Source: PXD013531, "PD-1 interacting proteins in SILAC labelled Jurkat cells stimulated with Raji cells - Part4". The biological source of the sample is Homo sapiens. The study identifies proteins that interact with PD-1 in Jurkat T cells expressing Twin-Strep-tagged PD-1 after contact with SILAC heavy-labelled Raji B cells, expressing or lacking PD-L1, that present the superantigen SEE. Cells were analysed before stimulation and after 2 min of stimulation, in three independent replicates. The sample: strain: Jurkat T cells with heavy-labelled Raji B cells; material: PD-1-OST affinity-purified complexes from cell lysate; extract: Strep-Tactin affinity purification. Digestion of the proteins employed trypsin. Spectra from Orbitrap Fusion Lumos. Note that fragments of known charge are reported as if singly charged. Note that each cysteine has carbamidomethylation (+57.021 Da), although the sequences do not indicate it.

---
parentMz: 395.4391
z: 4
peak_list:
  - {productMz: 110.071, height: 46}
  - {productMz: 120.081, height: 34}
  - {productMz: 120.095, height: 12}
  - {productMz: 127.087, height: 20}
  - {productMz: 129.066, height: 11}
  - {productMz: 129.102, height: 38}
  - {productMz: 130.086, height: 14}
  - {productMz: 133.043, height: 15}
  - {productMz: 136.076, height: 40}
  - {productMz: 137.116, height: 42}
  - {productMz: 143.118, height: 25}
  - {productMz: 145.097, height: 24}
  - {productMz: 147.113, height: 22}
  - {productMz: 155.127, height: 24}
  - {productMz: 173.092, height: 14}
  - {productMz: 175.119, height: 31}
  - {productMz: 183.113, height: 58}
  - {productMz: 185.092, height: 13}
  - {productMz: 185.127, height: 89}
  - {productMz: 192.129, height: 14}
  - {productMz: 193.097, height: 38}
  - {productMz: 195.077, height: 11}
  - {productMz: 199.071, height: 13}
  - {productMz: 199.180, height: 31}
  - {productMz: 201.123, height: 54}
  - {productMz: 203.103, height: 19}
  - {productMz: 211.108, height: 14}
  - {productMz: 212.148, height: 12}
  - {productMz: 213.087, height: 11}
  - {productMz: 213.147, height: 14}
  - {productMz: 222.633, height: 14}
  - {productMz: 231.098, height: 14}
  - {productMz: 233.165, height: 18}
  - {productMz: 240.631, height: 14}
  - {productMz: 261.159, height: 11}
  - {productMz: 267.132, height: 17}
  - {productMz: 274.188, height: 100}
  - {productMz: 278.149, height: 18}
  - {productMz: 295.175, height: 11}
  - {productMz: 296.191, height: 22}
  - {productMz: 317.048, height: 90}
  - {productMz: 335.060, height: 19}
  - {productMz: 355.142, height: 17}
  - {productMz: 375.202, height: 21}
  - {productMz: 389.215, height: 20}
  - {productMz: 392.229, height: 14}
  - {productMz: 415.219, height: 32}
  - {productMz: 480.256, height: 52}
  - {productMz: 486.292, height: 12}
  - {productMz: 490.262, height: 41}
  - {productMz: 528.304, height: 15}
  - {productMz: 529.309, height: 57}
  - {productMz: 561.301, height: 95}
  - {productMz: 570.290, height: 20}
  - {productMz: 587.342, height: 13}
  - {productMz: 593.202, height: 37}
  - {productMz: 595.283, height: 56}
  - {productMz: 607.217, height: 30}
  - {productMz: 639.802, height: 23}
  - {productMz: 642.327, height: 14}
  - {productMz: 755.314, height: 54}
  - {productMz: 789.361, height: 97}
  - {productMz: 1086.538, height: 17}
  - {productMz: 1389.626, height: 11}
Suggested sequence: ATQR[Label:13C(6)15N(4)]PPYCDGTHR[Label:13C(6)15N(4)]
How sure: 99%
Chemical formula: C52[13C]12H99N15[15N]8O21S; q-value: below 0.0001; Protein: CDGSH iron-sulfur domain-containing protein 3, mitochondrial (CISD3, P0C7P0); Protein positions: 102-114; Species: Homo sapiens; Residues whose order the peaks leave open: A1-T2, R4-Y7, G10-H12
Peak identities: immonium H = 110.071; immonium C(cam) = 133.043; immonium Y = 136.076; a2 = 145.097; b2 = 173.092; y1 = 185.127; y4^2 = 240.631; int QR[Label:13C(6)15N(4)]P = 392.229; y4 = 480.256; int PYCDG = 593.202; y5 = 595.283; y10^2 = 639.802; y6 = 755.314; y11-NH3 = 1389.626